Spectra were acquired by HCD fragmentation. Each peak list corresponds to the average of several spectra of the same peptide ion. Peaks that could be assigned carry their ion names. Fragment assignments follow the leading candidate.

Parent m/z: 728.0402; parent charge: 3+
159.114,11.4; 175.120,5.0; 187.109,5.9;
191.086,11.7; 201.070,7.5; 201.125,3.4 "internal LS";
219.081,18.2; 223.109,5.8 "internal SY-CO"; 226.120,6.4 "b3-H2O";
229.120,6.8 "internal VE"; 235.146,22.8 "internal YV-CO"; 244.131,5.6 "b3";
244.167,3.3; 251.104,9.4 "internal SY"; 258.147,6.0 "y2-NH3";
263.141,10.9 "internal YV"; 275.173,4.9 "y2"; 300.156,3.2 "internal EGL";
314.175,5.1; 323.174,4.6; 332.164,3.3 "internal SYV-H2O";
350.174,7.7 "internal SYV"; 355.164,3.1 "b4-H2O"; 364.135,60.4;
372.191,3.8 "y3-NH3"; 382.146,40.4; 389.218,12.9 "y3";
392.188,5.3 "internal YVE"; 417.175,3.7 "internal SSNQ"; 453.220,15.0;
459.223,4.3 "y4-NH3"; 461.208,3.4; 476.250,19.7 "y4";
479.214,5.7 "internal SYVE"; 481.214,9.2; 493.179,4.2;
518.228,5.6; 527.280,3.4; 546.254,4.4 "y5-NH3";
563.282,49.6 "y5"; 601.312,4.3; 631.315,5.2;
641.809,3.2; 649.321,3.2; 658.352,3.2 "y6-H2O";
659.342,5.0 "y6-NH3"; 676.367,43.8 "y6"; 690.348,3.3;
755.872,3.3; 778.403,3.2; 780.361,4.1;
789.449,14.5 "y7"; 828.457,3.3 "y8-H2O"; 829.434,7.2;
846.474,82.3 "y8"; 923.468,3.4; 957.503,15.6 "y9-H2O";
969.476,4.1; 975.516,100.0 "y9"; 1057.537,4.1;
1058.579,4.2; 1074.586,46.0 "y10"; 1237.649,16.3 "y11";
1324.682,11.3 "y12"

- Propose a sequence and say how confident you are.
  #1 TAAEPLKM[+15.9949]SYVEGLLSSNQK, 98%